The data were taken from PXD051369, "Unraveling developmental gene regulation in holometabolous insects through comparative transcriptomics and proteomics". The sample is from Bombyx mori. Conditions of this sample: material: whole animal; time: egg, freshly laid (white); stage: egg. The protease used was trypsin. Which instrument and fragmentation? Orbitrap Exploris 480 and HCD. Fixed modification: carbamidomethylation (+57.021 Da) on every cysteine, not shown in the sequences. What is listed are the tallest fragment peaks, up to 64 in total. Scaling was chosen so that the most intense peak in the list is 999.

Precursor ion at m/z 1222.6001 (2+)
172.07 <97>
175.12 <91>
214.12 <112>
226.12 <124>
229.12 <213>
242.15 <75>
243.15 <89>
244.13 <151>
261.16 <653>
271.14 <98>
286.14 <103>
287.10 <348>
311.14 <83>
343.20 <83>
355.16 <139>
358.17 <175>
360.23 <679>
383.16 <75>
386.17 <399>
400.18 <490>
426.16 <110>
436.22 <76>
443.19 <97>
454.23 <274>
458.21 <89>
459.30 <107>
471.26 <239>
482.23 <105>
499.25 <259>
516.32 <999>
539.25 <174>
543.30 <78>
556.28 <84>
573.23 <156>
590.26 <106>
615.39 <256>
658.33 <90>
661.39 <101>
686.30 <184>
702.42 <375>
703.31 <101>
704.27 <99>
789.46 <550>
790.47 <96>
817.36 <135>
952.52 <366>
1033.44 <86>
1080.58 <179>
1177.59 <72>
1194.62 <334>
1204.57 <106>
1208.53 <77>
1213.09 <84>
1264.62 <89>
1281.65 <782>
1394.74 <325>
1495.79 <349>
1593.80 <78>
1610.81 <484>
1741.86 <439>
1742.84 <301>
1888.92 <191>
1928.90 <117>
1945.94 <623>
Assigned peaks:
m/z 516.32: y5
m/z 1281.65: y12
m/z 360.23: y3
m/z 261.16: y2
m/z 1945.94: y18
m/z 789.46: y8
m/z 400.18: b4
m/z 1610.81: y15
m/z 1741.86: y16
m/z 386.17: internal DGNV
m/z 702.42: y7
m/z 952.52: y9
m/z 1495.79: y14
m/z 287.10: internal DGN
m/z 1194.62: y11
m/z 1394.74: y13
m/z 499.25: b5
m/z 615.39: y6
m/z 471.26: a5
m/z 229.12: b2
m/z 1888.92: y17
m/z 1080.58: y10
m/z 539.25: b6-NH3
m/z 244.13: y2-NH3
m/z 817.36: b8-NH3
m/z 214.12: internal NV
m/z 459.30: y4
m/z 482.23: b5-NH3
m/z 286.14: b3
m/z 271.14: internal GNV
m/z 172.07: internal GN
m/z 243.15: y2-H2O
m/z 1264.62: y12-NH3
m/z 1033.44: b10-NH3
m/z 556.28: b6
m/z 343.20: y3-NH3
m/z 383.16: b4-NH3
m/z 1177.59: y11-NH3
Best match: IDGNVGFMDTLSNQYSSVGVVNK, very high, 99%
Molecular formula: C105H166N28O37S
Calculated monoisotopic mass: 2443.1689 Da
Bonds covered: 20 of 22
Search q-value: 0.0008
Precursor neutral mass: 2443.186 Da